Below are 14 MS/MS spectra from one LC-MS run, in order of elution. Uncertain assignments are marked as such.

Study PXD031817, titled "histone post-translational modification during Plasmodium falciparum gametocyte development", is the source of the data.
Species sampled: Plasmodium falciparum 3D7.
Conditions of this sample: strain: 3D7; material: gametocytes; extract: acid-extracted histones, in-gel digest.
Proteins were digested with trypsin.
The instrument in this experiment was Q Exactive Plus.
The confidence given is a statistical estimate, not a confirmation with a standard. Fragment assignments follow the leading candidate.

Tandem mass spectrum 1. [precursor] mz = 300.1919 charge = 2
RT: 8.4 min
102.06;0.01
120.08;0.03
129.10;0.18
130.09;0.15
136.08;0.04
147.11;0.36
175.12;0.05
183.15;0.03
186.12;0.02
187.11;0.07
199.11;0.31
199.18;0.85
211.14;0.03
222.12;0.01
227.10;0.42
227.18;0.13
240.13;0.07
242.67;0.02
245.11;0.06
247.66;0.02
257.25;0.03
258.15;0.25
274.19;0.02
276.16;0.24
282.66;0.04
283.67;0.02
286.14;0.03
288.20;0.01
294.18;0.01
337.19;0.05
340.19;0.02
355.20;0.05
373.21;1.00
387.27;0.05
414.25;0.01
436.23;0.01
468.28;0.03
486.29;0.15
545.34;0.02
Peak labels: no ion series assigned
Best match: unassigned

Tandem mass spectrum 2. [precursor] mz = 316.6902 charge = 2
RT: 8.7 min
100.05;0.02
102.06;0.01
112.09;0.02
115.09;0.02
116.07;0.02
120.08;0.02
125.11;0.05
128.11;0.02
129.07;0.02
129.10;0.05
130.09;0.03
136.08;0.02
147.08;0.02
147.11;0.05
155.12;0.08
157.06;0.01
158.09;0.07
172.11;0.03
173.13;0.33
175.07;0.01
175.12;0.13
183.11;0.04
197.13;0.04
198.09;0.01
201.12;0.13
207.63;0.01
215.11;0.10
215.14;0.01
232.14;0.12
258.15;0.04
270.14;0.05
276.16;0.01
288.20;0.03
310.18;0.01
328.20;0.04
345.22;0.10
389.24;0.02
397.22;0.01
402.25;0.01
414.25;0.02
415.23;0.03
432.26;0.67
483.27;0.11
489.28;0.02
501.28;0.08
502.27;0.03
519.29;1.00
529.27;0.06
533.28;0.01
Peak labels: no ion series assigned
Best match: no peptide assigned

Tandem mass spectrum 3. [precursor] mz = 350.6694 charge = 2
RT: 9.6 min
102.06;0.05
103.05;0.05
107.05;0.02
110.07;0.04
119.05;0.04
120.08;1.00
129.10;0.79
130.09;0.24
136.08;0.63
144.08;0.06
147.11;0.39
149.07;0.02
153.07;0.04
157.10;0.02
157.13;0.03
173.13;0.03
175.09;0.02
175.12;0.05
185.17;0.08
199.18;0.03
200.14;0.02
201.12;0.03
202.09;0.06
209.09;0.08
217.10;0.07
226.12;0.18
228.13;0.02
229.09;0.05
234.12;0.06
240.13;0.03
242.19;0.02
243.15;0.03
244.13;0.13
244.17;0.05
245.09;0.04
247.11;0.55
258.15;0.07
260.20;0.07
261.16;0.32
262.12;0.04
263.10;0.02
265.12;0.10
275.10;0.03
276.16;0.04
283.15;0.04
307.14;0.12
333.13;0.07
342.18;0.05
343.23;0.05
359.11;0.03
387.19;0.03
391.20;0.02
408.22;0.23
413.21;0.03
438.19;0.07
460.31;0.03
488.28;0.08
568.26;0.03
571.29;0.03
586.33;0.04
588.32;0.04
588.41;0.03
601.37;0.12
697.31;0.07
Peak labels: no ion series assigned
Best match: none found

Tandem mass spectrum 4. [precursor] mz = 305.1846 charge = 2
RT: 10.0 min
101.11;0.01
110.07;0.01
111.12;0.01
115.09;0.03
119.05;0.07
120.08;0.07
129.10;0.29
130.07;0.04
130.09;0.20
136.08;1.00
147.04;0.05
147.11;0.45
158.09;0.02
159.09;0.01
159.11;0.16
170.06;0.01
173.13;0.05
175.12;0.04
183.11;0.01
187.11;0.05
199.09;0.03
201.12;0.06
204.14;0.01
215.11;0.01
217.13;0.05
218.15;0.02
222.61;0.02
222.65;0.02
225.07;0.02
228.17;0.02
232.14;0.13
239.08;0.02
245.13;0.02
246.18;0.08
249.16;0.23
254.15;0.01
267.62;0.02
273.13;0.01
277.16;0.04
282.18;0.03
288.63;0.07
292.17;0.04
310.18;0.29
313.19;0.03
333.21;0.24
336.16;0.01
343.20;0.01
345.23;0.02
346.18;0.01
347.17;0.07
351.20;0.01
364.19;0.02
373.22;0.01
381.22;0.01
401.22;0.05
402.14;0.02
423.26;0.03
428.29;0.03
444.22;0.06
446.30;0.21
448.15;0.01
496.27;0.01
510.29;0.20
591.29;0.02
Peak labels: no ion series assigned
Best match: no peptide assigned

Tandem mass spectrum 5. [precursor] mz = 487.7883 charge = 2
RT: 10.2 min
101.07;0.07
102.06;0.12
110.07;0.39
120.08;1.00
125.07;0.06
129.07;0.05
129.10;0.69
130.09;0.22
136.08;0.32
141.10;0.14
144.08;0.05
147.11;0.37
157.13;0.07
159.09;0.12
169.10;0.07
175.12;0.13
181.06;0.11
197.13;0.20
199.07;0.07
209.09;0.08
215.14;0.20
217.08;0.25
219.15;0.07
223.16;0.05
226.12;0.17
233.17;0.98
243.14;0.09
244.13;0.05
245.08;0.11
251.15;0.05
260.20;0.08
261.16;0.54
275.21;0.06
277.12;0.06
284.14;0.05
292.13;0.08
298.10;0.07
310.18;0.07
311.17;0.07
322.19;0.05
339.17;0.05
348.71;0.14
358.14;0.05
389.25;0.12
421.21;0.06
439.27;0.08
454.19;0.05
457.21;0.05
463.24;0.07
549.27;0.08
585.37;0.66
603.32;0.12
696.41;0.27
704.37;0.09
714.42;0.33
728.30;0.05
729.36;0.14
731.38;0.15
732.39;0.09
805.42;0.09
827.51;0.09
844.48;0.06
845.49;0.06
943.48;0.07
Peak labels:
147.11 → y1
275.21 → y2
389.25 → y3
585.37 → y5
714.42 → y6
827.51 → y7
261.16 → b2
129.10 → y1-H2O
130.09 → y1-NH3
696.41 → y6-H2O
348.71 → y6-H2O^2
233.17 → a2
197.13 → internal-PV
243.14 → internal-NK
311.17 → internal-PVN
439.27 → internal-PVNK
102.06 → imm. E
120.08 → imm. F
Best match: FLEPVNKK (probable)
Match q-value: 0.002; Taxon: Plasmodium falciparum

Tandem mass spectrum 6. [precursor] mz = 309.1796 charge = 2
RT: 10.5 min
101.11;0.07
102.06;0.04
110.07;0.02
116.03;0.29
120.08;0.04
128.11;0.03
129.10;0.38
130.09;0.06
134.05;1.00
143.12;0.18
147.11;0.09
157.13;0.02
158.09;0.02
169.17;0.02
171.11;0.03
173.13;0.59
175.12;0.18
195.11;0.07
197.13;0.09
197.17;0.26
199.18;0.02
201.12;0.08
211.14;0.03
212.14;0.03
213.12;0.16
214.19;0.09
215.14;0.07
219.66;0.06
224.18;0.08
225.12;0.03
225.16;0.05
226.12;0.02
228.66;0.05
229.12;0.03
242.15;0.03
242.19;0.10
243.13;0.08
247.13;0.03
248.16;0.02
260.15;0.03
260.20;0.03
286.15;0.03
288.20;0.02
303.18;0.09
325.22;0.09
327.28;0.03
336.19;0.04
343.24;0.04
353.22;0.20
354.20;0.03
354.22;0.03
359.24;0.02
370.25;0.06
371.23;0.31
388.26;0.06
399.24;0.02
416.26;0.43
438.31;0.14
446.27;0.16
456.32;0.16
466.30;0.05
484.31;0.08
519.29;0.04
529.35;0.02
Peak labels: no ion series assigned
Best match: unknown

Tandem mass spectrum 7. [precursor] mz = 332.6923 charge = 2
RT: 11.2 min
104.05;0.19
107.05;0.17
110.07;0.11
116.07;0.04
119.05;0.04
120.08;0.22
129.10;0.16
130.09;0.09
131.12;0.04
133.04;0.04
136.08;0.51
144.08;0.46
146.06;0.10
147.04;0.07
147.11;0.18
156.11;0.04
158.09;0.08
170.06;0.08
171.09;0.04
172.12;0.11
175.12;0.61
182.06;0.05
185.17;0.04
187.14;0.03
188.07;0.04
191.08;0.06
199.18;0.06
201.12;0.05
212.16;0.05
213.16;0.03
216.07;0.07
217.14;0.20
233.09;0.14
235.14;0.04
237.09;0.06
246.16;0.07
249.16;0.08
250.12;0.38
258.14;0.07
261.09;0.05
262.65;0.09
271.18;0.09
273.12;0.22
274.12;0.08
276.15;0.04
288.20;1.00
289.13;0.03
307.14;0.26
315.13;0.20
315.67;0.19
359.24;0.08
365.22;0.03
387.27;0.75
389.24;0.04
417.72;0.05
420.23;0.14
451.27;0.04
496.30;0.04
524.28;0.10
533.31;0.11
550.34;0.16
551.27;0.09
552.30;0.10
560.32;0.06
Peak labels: no ion series assigned
Best match: none found

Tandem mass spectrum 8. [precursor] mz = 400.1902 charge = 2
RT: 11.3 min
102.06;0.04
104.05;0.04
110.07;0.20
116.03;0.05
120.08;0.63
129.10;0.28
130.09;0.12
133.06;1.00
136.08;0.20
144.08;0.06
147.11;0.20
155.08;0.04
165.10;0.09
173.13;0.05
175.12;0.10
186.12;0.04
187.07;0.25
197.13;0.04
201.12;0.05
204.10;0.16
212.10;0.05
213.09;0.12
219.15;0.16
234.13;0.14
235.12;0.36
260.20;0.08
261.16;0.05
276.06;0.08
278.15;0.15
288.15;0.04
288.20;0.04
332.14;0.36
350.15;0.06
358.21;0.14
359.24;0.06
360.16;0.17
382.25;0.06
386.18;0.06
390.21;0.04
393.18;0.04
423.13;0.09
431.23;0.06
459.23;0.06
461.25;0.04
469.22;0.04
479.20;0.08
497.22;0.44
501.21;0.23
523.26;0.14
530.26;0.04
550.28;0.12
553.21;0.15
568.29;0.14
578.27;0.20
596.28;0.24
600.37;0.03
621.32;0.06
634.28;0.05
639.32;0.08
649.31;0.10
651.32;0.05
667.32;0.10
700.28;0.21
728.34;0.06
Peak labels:
133.06 → y1
204.10 → y2
235.12 → b2
350.15 → b3
497.22 → b4
596.28 → b5
667.32 → b6
116.03 → y1-NH3
187.07 → y2-NH3
332.14 → b3-H2O
479.20 → b4-H2O
578.27 → b5-H2O
649.31 → b6-H2O
469.22 → a4
568.29 → a5
639.32 → a6
213.09 → internal-PD
360.16 → internal-PDF
459.23 → internal-PDFV
530.26 → internal-PDFVA
110.07 → imm. H
120.08 → imm. F
Best match: HPDFVAN (probable)
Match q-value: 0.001; Taxon: Plasmodium falciparum

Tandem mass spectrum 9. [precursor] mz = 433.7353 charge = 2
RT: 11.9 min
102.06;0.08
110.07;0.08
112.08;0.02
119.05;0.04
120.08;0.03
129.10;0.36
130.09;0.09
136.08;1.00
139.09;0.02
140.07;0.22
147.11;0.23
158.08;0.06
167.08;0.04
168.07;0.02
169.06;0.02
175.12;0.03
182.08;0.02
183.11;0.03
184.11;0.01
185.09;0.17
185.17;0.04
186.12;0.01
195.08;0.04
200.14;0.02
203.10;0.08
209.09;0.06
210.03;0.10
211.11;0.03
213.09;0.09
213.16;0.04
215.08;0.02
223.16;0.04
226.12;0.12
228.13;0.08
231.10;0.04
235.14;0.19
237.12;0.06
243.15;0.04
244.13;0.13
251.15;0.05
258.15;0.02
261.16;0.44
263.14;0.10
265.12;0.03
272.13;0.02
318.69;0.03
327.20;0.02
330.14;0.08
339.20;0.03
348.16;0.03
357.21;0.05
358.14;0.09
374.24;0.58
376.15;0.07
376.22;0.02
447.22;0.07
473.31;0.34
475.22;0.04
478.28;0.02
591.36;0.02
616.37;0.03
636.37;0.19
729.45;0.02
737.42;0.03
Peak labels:
147.11 → y1
261.16 → y2
374.24 → y3
473.31 → y4
636.37 → y5
318.69 → y5^2
737.42 → y6
231.10 → b2
129.10 → y1-H2O
130.09 → y1-NH3
243.15 → y2-H2O
244.13 → y2-NH3
357.21 → y3-NH3
213.09 → b2-H2O
376.15 → b3-H2O
475.22 → b4-H2O
102.06 → a1
203.10 → a2
185.17 → internal-VL-CO
200.14 → internal-LN-CO
213.16 → internal-VL
228.13 → internal-LN
235.14 → internal-YV-CO
237.12 → internal-TY-CO
263.14 → internal-YV
265.12 → internal-TY
327.20 → internal-VLN
376.22 → internal-YVL
136.08 → imm. Y
Best match: ETYVLNK (confident)
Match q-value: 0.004; Taxon: Plasmodium falciparum
Likely co-fragmented peptide: HLINLEK, charge 2, m/z 433.76; its peaks: b2 251.15, b4 478.28, b5 591.36, y5 616.37, y6 729.45

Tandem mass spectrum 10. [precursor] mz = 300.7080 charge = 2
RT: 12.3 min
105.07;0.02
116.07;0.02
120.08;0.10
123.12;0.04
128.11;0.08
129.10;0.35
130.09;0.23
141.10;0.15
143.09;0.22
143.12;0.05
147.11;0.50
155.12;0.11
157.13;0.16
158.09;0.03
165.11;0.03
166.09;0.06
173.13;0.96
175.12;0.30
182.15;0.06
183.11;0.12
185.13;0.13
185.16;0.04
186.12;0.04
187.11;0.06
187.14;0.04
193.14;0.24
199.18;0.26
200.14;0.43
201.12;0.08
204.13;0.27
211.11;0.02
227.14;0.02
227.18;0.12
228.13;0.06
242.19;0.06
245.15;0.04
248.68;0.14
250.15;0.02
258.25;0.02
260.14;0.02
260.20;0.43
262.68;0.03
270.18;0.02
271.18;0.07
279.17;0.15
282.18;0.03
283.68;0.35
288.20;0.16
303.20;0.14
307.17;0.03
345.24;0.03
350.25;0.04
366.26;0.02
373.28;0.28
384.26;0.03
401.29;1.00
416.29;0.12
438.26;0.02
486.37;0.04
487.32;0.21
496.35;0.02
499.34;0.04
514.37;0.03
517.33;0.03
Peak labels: no ion series assigned
Best match: not identified

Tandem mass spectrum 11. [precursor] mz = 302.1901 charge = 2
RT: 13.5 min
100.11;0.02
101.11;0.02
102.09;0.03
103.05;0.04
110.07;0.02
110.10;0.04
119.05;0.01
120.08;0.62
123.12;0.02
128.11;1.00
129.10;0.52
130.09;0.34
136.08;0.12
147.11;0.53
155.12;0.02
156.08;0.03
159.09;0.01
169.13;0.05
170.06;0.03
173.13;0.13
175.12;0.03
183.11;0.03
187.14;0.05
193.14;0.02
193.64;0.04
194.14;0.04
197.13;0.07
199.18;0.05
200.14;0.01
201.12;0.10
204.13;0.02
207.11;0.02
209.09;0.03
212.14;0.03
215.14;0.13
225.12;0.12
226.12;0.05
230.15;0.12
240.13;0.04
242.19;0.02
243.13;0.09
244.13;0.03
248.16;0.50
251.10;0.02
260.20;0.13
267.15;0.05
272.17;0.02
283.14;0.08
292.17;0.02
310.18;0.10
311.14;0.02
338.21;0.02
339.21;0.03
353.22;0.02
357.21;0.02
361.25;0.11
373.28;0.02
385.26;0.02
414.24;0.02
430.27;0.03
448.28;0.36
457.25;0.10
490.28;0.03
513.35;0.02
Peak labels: no ion series assigned
Best match: unidentified

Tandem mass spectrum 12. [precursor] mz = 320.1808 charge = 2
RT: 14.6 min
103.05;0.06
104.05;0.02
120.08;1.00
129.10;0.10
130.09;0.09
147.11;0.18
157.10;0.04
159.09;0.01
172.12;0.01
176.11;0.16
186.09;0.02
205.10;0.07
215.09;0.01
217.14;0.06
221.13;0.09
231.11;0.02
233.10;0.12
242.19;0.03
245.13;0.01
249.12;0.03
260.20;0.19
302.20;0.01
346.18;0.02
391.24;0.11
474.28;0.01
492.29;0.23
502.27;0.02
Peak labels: no ion series assigned
Best match: unknown

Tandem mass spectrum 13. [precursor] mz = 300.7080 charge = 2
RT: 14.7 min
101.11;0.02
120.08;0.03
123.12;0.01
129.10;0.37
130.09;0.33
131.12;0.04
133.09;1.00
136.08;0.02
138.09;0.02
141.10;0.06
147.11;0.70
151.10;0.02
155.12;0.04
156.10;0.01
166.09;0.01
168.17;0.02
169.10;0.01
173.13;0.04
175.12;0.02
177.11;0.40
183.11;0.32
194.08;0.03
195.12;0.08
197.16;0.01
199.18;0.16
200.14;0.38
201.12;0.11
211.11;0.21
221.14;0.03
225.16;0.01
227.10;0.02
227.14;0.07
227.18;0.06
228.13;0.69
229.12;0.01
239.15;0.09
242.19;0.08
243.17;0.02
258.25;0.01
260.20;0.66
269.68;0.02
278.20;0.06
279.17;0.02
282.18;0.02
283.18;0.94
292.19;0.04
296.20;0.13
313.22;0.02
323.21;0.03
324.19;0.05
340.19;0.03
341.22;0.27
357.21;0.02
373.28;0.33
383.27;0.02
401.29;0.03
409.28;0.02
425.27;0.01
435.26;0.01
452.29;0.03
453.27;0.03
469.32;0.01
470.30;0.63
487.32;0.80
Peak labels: no ion series assigned
Best match: unassigned

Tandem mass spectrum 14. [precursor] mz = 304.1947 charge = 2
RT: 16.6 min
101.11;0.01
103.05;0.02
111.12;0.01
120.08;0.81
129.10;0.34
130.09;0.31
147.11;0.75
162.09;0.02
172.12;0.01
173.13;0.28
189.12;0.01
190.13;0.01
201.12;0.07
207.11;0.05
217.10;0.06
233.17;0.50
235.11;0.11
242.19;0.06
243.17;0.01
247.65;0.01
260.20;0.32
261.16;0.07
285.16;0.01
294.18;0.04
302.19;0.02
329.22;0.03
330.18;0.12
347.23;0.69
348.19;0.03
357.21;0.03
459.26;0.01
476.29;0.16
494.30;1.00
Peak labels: no ion series assigned
Best match: none found